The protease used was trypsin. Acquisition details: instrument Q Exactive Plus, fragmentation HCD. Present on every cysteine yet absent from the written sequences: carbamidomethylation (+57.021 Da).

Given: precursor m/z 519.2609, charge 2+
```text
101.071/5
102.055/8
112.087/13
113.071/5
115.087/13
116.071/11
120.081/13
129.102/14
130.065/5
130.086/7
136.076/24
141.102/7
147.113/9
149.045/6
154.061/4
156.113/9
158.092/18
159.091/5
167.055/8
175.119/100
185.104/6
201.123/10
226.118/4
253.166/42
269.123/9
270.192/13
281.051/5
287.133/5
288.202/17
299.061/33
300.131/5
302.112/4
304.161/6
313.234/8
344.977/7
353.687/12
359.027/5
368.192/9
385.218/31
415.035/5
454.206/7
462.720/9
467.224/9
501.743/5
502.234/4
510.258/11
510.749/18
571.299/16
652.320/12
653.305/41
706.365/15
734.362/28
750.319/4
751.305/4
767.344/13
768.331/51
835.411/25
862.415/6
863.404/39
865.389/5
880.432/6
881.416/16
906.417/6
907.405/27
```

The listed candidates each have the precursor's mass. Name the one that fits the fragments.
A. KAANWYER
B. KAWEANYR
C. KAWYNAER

Option A. For the b and y ions, the match counts are 9 for A, 2 for B and 4 for C.

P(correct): 0.98
Assigned peaks: y1 (175.119), b3-H2O (253.166), y4 (653.305), b7 (863.404), b4 (385.218), b6 (734.362), a7 (835.411), Imm-Y (136.076), y1-NH3 (158.092), precursor-NH3++ (510.749), b5 (571.299), a6 (706.365), Imm-R-NH3 (112.087), y5 (767.344), precursor-H2O++ (510.258), y3 (467.224), b4-NH3 (368.192), Imm-E (102.055), y2 (304.161), y2-NH3 (287.133), Imm-W (159.091), y5-NH3 (750.319)